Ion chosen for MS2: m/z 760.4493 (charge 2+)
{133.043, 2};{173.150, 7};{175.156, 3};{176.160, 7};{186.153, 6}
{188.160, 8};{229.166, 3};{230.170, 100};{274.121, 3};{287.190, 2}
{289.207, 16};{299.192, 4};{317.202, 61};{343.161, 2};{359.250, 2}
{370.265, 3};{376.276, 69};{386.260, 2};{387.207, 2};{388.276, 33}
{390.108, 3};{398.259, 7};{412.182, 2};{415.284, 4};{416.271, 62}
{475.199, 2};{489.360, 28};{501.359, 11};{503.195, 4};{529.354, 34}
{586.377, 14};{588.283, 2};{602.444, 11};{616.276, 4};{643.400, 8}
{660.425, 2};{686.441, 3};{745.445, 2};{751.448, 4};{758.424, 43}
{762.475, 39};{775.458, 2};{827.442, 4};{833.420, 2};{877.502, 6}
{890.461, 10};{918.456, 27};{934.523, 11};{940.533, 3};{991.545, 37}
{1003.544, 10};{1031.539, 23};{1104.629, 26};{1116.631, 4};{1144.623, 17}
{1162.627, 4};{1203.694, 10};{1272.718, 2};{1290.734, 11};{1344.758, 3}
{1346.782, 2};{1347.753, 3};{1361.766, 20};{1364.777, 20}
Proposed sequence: (tmt)-SVLGGDC(cam)LLK(tmt)
Est. probability: 99%
Chemical formula: C61[13C]8H120N14[15N]2O19S | Monoisotopic mass: 1518.8845 Da | Share of listed intensity explained: 83% | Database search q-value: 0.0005 | Taxon: Homo sapiens | Neutral mass: 1518.884 Da
Peak labels: C(cam) immonium 133.043; intact tag 230.170; internal C(cam)L 274.121; a1 289.207; b1 317.202; internal LGGD 343.161; y1-17 359.250; y1 376.276; internal C(cam)LL 387.207; a2 388.276; internal GGDC(cam) 390.108; b2-18 398.259; b2 416.271; y2 489.360; a3 501.359; b3 529.354; b4 586.377; y3 602.444; b5 643.400; y4-17 745.445; parent-18(2+) 751.448; b6 758.424; y4 762.475; y5 877.502; a7 890.461; b7 918.456; y6 934.523; y7 991.545; a8 1003.544; b8 1031.539; y8 1104.629; a9 1116.631; b9 1144.623; y9 1203.694

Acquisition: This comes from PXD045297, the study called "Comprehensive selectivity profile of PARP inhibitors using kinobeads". Material from Homo sapiens was analysed. Recorded for this sample: material: lysate mix of HEK293, K-562, HepG2 cells and placenta; method: kinobeads pull-down, TMT labelled. Proteolytic enzyme: trypsin.